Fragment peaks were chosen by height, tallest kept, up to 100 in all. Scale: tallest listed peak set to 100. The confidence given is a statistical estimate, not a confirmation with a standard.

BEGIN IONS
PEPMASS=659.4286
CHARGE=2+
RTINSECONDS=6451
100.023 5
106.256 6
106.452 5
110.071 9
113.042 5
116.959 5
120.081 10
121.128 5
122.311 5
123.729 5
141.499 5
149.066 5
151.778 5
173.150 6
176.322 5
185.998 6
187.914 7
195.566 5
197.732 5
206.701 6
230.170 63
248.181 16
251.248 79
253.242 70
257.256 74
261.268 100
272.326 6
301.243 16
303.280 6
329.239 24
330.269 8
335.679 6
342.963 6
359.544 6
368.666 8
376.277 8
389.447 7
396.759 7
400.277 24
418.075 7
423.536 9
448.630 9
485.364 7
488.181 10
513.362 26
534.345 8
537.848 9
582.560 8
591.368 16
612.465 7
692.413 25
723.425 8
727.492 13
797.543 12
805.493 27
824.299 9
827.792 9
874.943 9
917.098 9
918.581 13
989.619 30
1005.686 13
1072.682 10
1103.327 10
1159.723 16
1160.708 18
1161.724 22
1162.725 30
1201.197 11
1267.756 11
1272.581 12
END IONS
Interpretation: [+229.1629]-VAIITGGTK[+229.1629] (secure, 99%)
Chemical formula: C54[13C]8H110N12[15N]2O16
Calculated mass: 1316.8433 Da
Mass error: -0.5 ppm
Bonds covered: 7 of 8
Source protein: Uncharacterized protein (AM593_10337, A0A409V8Q6)
Species: Mytilus galloprovincialis
Stretches of unproven order: G7-T8
Marked peaks: 376.277: y(1) | 534.345: y(3) | 591.368: y(4) | 692.413: y(5) | 805.493: y(6) | 918.581: y(7) | 989.619: y(8) | 329.239: b(1) | 400.277: b(2) | 513.362: b(3) | 727.492: b(5) | 301.243: a(1) | 485.364: a(3) | 230.170: intact tag

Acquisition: Origin (species): Mytilus galloprovincialis. The sample: run type: fraction series; material: gills; mixed conditions: control, solvent control (acetone) and TDCPP 10 µg/L at 7 and 28 days; extract: high pH reversed-phase peptide fraction; fraction: fraction 8. enzyme=trypsin. The mass spectrometer used for acquisition was LTQ Orbitrap Elite.